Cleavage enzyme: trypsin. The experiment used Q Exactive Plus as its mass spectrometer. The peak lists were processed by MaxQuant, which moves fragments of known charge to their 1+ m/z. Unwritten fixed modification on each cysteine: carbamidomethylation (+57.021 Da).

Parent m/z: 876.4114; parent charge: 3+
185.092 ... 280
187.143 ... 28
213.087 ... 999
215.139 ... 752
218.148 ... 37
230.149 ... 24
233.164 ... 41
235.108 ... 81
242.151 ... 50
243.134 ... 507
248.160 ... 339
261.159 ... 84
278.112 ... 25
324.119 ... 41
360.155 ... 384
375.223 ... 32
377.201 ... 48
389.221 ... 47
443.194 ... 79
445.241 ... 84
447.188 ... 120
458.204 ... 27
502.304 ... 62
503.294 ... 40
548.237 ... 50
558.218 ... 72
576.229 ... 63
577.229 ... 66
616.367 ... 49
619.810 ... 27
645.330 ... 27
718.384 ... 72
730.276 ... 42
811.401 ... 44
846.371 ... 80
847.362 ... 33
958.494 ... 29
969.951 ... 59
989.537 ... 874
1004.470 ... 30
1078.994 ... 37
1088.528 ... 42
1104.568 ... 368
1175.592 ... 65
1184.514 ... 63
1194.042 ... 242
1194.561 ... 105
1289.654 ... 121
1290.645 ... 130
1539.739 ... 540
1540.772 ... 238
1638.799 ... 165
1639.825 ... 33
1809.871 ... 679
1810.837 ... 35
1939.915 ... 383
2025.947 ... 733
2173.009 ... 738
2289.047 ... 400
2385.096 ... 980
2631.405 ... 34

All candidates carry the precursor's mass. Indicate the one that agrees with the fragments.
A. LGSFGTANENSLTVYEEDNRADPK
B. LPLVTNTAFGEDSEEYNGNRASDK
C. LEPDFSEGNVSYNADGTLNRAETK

C, peptide LEPDFSEGNVSYNADGTLNRAETK.

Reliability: high
Ion assignments:
248.160	y2
377.201	y3
718.384	y6
989.537	y9
1104.568	y10
1175.592	y11
1289.654	y12
645.330	y12++
1539.739	y14
1638.799	y15
1809.871	y17
969.951	y18++
2025.947	y19
2173.009	y20
2385.096	y22
243.134	b2
230.149	y2-H2O
811.401	y15-NH3++
1004.470	y19-H2O++
215.139	a2
185.092	int. PD-CO
213.087	int. PD
235.108	int. FS
278.112	int. YN
360.155	int. PDF
447.188	int. PDFS
576.229	int. PDFSE